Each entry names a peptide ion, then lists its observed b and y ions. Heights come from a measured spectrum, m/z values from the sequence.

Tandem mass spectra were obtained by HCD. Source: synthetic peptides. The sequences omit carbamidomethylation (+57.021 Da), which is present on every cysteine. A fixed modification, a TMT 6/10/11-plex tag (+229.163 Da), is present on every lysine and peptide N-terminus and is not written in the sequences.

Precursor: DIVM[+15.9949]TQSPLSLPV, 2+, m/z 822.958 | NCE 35
215.139 ... 999 y(2)
328.223 ... 30 y(3)
345.197 ... 60 b(1)
458.281 ... 90 b(2)
557.350 ... 260 b(3)
704.385 ... 180 b(4)
805.433 ... 110 b(5)
933.491 ... 200 b(6)
1020.523 ... 330 b(7)
1230.660 ... 30 b(9)
1317.692 ... 30 b(10)

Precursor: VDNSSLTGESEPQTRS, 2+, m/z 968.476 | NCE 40
262.151 ... 100 y(2)
329.239 ... 440 b(1)
363.199 ... 90 y(3)
444.266 ... 999 b(2)
558.308 ... 250 b(3)
588.310 ... 979 y(5)
645.341 ... 200 b(4)
717.353 ... 100 y(6)
732.373 ... 320 b(5)
804.385 ... 220 y(7)
845.457 ... 180 b(6)
946.504 ... 80 b(7)
990.449 ... 100 y(9)
1003.526 ... 50 b(8)
1091.496 ... 80 y(10)
1132.568 ... 60 b(9)
1204.580 ... 70 y(11)
1348.643 ... 50 b(11)

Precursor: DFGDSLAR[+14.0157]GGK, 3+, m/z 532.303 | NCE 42
330.721 ... 30 y(4)^2+
345.197 ... 450 b(1)
366.240 ... 30 y(5)^2+
376.276 ... 90 y(1)
422.782 ... 20 y(6)^2+
433.297 ... 190 y(2)
466.298 ... 549 y(7)^2+
490.319 ... 999 y(3)
492.266 ... 110 b(2)
523.811 ... 30 y(8)^2+
549.287 ... 130 b(3)
552.322 ... 70 y(9)^2+
610.317 ... 30 b(10)^2+
625.856 ... 260 y(10)^2+
664.314 ... 749 b(4)
751.346 ... 490 b(5)
864.430 ... 160 b(6)
935.467 ... 80 b(7)

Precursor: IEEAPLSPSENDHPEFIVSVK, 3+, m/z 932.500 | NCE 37
343.254 ... 649 b(1)
376.276 ... 959 y(1)
472.297 ... 320 b(2)
475.344 ... 250 y(2)
562.376 ... 839 y(3)
574.350 ... 60 y(8)^2+
601.339 ... 639 b(3)
642.879 ... 50 y(9)^2+
661.445 ... 589 y(4)
672.377 ... 999 b(4)
700.393 ... 30 y(10)^2+
769.429 ... 130 b(5)
774.529 ... 290 y(5)
824.904 ... 230 b(13)^2+
882.513 ... 450 b(6)
913.978 ... 100 y(14)^2+
921.597 ... 260 y(6)
937.952 ... 100 b(15)^2+
957.494 ... 70 y(15)^2+
969.545 ... 599 b(7)
1011.486 ... 120 b(16)^2+
1050.640 ... 140 y(7)
1062.562 ... 120 y(17)^2+
1068.028 ... 70 b(17)^2+
1117.562 ... 70 b(18)^2+
1147.692 ... 839 y(8)
1153.630 ... 90 b(9)
1227.124 ... 160 y(20)^2+
1282.673 ... 100 b(10)
1396.716 ... 40 b(11)
1511.743 ... 280 b(12)
1648.802 ... 30 b(13)